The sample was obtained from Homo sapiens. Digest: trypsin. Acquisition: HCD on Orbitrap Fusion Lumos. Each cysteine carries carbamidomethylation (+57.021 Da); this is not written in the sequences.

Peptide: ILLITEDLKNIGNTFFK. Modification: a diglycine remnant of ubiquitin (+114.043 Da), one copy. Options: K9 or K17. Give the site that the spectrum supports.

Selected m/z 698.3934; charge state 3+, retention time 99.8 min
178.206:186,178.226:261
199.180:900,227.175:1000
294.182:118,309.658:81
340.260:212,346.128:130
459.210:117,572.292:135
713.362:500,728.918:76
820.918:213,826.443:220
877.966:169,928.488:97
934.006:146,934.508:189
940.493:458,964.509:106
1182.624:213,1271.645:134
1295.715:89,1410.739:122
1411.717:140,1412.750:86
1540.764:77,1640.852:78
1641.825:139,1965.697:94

Position of the modification: K9. Written out: ILLITEDLK(gg)NIGNTFFK. It is K9, and not K17, that fits y2 at 294.182, y6 at 713.362 and y7 at 826.443.

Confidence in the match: 0.99
Fragment annotation:
| m/z | ion |
|---|---|
| 294.18 | y2 |
| 713.36 | y6 |
| 826.44 | y7 |
| 940.49 | y8 |
| 1182.62 | y9 |
| 1295.72 | y10 |
| 1410.74 | y11 |
| 820.92 | y13++ |
| 934.01 | y15++ |
| 227.18 | b2 |
| 340.26 | b3 |
| 199.18 | a2 |
| 346.13 | internal TED |
| 459.21 | internal ITED |
| 934.51 | y15++ M+1 |